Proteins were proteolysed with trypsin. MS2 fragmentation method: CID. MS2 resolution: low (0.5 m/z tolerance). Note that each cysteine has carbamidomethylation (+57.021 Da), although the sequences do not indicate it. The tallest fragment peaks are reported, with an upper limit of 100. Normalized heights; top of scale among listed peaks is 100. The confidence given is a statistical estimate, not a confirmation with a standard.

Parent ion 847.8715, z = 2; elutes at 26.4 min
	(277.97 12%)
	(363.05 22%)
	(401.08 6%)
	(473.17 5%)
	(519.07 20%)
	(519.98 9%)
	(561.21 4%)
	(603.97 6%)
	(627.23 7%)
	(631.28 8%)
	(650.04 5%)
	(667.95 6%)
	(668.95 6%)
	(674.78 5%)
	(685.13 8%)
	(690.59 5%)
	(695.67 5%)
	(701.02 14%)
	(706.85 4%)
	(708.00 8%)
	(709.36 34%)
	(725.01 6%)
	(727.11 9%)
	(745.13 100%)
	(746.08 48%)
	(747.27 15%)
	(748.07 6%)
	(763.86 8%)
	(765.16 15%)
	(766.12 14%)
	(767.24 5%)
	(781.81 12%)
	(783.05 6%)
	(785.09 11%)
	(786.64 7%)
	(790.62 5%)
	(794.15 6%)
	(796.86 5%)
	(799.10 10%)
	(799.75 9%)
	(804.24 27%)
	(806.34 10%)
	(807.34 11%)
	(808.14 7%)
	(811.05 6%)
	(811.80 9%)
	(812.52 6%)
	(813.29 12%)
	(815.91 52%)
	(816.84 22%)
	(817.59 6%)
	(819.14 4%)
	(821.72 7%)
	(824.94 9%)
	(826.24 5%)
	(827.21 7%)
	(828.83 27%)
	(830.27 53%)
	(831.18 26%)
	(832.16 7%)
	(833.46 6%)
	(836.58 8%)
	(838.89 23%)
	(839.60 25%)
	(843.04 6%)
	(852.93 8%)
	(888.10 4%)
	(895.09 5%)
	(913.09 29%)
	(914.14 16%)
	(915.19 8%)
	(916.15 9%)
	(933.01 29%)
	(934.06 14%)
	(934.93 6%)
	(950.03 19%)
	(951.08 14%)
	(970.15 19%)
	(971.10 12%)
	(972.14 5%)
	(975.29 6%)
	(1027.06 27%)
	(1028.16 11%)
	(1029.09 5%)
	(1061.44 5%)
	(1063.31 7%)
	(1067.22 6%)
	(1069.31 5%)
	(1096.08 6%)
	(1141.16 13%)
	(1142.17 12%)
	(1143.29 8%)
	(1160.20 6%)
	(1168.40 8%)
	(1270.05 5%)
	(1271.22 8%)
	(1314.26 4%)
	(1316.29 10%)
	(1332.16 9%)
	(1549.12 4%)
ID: YNM(ox)ENGGPAPEGVTDK (confidence 99%)
Modifications: oxidation on M3; Intensity explained: 51%; Backbone bonds with an ion: 9 of 15; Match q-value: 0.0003; Precursor neutral mass: 1693.728 Da; Order not shown by the fragments: Y1-N2, M3-E4, P10-E11, G12-V13, T14-K16
Ion assignments: [(363.05, "y3"), (519.07, "y5"), (745.13, "y7"), (815.91, "y8"), (913.09, "y9"), (970.15, "y10"), (1027.06, "y11"), (1141.16, "y12"), (709.36, "y14++"), (277.97, "b2"), (667.95, "b5"), (725.01, "b6"), (781.81, "b7"), (950.03, "b9"), (1332.16, "b13"), (727.11, "y7-H2O"), (799.10, "y8-NH3"), (895.09, "y9-H2O"), (650.04, "b5-H2O"), (706.85, "b6-H2O"), (708.00, "b6-NH3"), (763.86, "b7-H2O"), (933.01, "b9-NH3"), (1314.26, "b13-H2O"), (838.89, "prec-H2O++"), (519.98, "y5 M+1"), (746.08, "y7 M+1"), (816.84, "y8 M+1"), (914.14, "y9 M+1"), (934.06, "b9-NH3 M+1"), (951.08, "b9 M+1"), (971.10, "y10 M+1"), (1028.16, "y11 M+1")]